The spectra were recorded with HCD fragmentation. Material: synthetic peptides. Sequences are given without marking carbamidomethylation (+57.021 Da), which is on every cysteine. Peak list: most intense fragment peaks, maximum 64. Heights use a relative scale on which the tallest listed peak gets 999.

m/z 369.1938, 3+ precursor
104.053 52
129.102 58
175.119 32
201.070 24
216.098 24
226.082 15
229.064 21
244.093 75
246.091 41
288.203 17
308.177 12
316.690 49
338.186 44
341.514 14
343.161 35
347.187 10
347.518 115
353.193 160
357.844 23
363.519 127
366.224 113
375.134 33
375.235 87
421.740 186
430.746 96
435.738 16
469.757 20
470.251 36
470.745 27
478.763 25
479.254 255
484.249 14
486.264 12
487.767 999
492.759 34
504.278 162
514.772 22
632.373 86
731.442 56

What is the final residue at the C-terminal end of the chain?
Arginine, symbol R.

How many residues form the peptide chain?
Residues: 9.

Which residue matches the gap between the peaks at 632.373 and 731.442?
The peaks are 99.069 apart, matching valine (V) with residue mass 99.068.

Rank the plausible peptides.
1) MNEVKESLR | secure

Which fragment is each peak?
Imm-M (104.053); y1 (175.119); internal-NE-CO (216.098); internal-NE-H2O (226.082); b2-NH3 (229.064); internal-NE (244.093); b2 (246.091); y2 (288.203); y5-NH3(2+) (308.177); y5(2+) (316.690); internal-NEV (343.161); prec-NH3(3+) (363.519); y6(2+) (366.224); b3 (375.134); y3 (375.235); y7-H2O(2+) (421.740); y7(2+) (430.746); y8-H2O(2+) (478.763); y8-NH3(2+) (479.254); y4-H2O (486.264); y8(2+) (487.767); y4 (504.278); y5 (632.373); y6 (731.442)